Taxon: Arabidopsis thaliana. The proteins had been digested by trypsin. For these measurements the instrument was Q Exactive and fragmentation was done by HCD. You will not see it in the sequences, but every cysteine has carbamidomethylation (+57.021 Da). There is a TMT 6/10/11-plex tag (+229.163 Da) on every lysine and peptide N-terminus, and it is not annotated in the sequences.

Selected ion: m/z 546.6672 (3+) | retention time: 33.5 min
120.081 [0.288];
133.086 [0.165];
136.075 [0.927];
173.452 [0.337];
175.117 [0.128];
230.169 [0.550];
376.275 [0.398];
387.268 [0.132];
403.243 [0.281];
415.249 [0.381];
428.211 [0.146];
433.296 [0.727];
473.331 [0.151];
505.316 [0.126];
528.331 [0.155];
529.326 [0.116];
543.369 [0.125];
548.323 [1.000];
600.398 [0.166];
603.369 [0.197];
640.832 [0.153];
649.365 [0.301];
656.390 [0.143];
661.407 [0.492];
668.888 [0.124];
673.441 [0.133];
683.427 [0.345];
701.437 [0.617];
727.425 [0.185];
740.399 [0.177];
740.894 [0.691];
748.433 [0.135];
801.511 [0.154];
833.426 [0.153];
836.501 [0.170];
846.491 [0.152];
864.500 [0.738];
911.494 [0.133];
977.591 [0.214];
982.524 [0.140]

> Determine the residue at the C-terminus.
Lysine, K.

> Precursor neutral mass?
1636.980 Da, calculated as (m/z − 1.00728) × 3.

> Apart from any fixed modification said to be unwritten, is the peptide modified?
Negative.

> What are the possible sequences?
LSIGTYLLDGK
Probability: 0.99

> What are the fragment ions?
* 136.075 = imm(Y)
* 230.169 = cleaved tag
* 376.275 = y1
* 433.296 = y2
* 543.369 = b3
* 548.323 = y3
* 661.407 = y4
* 673.441 = a5
* 683.427 = b5-H2O
* 701.437 = b5
* 836.501 = a6
* 846.491 = b6-H2O
* 864.500 = b6
* 977.591 = b7

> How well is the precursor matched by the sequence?
theoretical_mz=546.6675; error=-0.5 ppm.

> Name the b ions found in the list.
b3, b5, b6 and b7.

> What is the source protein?
Protein CHLORORESPIRATORY REDUCTION 42, chloroplastic (CRR42, F4K6X0), residues 98 to 108 (other genes whose proteins hold it: 2).